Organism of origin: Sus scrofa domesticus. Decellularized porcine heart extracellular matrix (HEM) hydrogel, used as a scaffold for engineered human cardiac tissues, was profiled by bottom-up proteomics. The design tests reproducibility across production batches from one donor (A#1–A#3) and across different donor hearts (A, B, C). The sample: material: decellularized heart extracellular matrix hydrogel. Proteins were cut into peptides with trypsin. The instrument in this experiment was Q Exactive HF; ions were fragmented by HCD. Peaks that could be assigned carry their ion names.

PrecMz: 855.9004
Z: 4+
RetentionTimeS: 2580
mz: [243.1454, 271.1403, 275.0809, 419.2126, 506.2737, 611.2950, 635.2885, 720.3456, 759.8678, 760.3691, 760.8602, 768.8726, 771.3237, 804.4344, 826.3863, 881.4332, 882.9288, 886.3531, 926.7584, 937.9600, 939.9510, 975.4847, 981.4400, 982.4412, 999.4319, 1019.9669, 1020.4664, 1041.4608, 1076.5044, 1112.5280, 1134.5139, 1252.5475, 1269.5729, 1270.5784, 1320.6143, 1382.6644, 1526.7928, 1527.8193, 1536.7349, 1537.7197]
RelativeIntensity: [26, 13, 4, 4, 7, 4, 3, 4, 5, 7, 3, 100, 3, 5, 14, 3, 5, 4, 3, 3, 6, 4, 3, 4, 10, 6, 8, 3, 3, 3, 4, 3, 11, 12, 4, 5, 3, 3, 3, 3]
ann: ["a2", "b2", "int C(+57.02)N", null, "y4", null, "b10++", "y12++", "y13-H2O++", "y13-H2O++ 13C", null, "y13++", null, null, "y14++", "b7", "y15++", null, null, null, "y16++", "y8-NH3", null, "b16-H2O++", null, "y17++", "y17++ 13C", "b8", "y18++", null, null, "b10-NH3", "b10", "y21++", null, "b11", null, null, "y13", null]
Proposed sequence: (+57.02)-NVLTC(+57.02)HVC(+57.02)LDIC(+57.02)NIDPSC(+57.02)SLGSWRPSFR
Certainty: 35%
Precursor neutral mass: 3419.572 Da